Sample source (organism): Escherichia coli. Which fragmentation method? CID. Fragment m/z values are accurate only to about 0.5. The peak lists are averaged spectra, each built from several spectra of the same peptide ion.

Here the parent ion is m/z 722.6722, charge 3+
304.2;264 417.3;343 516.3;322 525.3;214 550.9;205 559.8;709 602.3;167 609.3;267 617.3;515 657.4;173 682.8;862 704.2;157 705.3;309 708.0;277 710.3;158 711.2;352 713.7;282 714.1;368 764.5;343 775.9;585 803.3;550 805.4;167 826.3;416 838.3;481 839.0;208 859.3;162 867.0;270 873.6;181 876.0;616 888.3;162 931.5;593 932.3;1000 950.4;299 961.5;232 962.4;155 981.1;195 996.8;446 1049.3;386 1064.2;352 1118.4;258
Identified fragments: 931.5 y8, 961.5 y17²⁺, 617.3 b5, 764.5 b6, 950.4 b8, 525.3 b9²⁺, 996.8 b18²⁺, 609.3 y11²⁺ or b11-H2O²⁺
Possible peptides:
1. MIENEFGEVSVDDQLIGDR	90%
Mods: none
Molecular formula: C91H144N24O35S
Explained intensity: 21%
Backbone bonds with an ion: 7 of 18
Stretches of unproven order: M1-I2, E3-E5, G7-E8, S10-V11, D12-D18